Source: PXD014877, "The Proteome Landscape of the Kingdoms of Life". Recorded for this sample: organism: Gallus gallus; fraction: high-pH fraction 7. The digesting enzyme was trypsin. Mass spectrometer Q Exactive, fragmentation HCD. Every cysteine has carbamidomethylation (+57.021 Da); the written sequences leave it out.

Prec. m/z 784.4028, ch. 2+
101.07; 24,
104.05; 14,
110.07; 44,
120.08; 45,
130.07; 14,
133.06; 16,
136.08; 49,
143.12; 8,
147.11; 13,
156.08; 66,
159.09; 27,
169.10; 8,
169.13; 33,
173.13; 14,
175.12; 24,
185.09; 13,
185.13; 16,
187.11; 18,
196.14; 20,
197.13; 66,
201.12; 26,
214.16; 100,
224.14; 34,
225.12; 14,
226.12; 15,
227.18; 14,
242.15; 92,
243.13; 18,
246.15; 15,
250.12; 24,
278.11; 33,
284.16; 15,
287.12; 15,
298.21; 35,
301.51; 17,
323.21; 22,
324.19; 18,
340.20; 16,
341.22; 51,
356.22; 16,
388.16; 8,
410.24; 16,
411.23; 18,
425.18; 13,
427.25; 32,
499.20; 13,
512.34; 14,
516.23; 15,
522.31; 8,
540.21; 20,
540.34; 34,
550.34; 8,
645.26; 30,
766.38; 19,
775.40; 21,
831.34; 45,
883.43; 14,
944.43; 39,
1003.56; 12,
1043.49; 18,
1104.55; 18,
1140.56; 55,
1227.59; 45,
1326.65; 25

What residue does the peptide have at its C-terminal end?
Histidine, i.e. H.

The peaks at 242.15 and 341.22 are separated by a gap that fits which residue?
Between the peaks lies a gap of 99.07, matching valine (V), for which the residue mass is 99.07.

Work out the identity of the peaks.
y1 +H at 156.08, y2 +M at 287.12, y3 +T at 388.16, y4 +Q at 516.23, y5 +E at 645.26, y6 +W at 831.34, y7 +L at 944.43, y8 +V at 1043.49, y9 +P at 1140.56, y10 +S at 1227.59, y11 +V at 1326.65, b2 +QL at 242.15, b3 +V at 341.22, y4-NH3 at 499.20, b2-H2O at 224.14, b2-NH3 at 225.12, b3-H2O at 323.21, b3-NH3 at 324.19, b4-H2O at 410.24, b4-NH3 at 411.23, a1 at 101.07, a2 at 214.16, precursor-H2O^2+ at 775.40, internal VS-H2O at 169.10, internal PV-CO at 169.13, internal SP at 185.09, internal VS at 187.11, internal PV at 197.13, internal VSP at 284.16, imm(M) at 104.05, imm(H) at 110.07, imm(W) at 159.09

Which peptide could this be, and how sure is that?
QLVSPVLWEQTMH
Confidence: 0.99
Competing matches: none close

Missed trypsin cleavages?
None were missed.

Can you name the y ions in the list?
y1, y2, y3, y4, y5, y6, y7, y8, y9, y10 and y11.

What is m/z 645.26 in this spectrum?
Assignment for m/z 645.26: y5, i.e. the last 5 residues (EQTMH), charge 1+.

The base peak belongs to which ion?
mz=214.16; ion=a2; description=the first 2 residues (QL), charge 1+, minus CO